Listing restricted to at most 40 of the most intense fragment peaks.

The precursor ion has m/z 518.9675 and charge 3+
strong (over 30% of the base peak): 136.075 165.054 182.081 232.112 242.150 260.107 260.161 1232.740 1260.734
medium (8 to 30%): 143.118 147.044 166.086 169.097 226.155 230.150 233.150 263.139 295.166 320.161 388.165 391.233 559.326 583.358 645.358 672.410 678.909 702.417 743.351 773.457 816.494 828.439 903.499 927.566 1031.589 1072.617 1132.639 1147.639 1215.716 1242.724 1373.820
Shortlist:
1. KTKKDTPKYGLIY - 0.98
Chemical formula: C73H119N17O20
Theoretical neutral mass: 1553.8817 Da
Cleavages seen: 6 of 12
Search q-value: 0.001
From protein: Nop domain-containing protein (nol-58, O45012)
Species: Caenorhabditis elegans
Observed mass: 1553.881 Da
Labelled peaks: 136.075 = imm. Y, 182.081 = y1, 230.150 = b2, 295.166 = y2, 391.233 = b7-H2O++, 559.326 = PKYGL internal, 583.358 = b5-H2O, 672.410 = PKYGLI internal, 702.417 = b6, 927.566 = b8, 1072.617 = b9-H2O, 1147.639 = b10, 1232.740 = a11, 1242.724 = b11-H2O, 1260.734 = b11, 1373.820 = b12

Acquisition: Sample from Caenorhabditis elegans. Experimental condition: strain: syp-4::ha(ie29); gfp::cosa-1(meIs8); genotype: HA-tagged SYP-4, GFP-tagged COSA-1; material: meiotic nuclei from germline; time: young adult (48 hours after L1); medium: peptone-enriched nematode growth medium with E. coli OP50; treatment: bait: anti-HA antibody (SYP-4::HA); extract: anti-HA immunoprecipitation, in-gel digestion. Enzyme: chymotrypsin.